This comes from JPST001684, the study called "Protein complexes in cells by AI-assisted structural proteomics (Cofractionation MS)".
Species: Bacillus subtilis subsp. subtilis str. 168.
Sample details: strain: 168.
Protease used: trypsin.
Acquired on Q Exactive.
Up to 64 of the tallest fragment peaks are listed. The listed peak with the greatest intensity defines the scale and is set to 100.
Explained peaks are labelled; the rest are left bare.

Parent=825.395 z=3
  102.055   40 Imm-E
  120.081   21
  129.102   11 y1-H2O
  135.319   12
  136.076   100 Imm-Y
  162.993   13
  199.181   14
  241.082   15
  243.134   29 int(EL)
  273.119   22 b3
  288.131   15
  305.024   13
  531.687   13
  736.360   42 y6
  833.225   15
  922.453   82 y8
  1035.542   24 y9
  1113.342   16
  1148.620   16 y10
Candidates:
1) TNGMTLTEEGYELLSVLEDTMK (60%)
Measured neutral mass: 2473.163 Da